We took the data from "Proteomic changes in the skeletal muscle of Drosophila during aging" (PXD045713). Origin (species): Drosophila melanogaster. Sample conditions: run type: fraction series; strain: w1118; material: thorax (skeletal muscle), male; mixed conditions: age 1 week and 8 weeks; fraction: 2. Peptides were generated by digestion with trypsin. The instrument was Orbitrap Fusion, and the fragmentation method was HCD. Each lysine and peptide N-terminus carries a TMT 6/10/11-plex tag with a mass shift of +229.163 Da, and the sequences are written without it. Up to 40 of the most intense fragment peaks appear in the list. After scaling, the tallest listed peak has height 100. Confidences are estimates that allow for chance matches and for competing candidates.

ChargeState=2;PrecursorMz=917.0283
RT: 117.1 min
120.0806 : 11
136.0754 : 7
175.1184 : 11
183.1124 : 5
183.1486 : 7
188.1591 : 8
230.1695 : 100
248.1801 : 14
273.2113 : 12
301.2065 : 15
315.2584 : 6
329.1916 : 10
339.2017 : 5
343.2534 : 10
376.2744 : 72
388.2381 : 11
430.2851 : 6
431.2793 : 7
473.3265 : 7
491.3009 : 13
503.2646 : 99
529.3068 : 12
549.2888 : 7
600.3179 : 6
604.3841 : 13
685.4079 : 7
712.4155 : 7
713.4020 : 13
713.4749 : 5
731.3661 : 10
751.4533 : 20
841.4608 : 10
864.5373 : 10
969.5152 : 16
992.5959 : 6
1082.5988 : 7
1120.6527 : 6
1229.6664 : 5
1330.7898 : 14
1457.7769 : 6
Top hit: ASDPIQQLFLDK (99%)
Mods: only the fixed ones
Formula: C78[13C]8H139N17[15N]2O24
Calculated mass: 1832.0449 Da
Bond coverage: 11 of 11
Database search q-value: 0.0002
Protein match: ATP synthase-coupling factor 6, mitochondrial (ATPsynCF6, Q24407)
Measured neutral mass: 1832.042 Da
What each peak is:
imm. F	120.0806
intact tag	230.1695
a1	273.2113
b1	301.2065
int. PIQ	339.2017
y1	376.2744
b2	388.2381
y2	491.3009
b3	503.2646
b4	600.3179
y3	604.3841
a5	685.4079
b5	713.4020
y4	751.4533
b6	841.4608
y5	864.5373
b7	969.5152
y6	992.5959
b8	1082.5988
y7	1120.6527
b9	1229.6664
y9	1330.7898
b11	1457.7769